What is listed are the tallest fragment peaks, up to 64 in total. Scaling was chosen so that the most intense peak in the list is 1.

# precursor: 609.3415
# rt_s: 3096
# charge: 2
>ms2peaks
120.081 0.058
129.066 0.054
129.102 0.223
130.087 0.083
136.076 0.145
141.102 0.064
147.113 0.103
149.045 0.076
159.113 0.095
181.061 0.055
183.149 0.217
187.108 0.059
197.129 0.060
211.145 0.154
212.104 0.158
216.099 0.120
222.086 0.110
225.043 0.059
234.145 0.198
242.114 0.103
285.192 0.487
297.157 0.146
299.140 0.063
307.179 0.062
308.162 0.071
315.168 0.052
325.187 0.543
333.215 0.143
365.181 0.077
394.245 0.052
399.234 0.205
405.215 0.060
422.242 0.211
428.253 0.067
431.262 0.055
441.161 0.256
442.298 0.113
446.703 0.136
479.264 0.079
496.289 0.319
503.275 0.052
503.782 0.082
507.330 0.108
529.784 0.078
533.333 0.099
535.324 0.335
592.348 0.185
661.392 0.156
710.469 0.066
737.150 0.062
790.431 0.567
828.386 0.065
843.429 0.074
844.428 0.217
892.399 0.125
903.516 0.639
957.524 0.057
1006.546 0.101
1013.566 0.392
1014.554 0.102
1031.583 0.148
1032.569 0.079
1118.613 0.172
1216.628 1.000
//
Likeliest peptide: VSQLEQSIVSK (confident)
Modified residues: none | Formula: C52H92N14O19 | Theoretical neutral mass: 1216.6663 Da | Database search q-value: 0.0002
Matched peaks:
y1 147.11
y2 234.15
y3 333.22
y5 533.33
y6 661.39
y7 790.43
y8 903.52
y9 1031.58
y10 1118.61
b2 187.11
b3 315.17
b4 428.25
y1-H2O 129.10
y1-NH3 130.09
y9-H2O 1013.57
y9-NH3 1014.55
b3-H2O 297.16
a2 159.11

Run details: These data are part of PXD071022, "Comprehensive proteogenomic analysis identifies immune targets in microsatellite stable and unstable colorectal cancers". Origin (species): Homo sapiens. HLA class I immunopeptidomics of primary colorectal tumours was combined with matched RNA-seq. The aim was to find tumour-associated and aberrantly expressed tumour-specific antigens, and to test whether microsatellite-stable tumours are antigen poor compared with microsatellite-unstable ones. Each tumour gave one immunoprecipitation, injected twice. Prep note: protease digestion skipped. The experiment used Orbitrap Ascend as its mass spectrometer.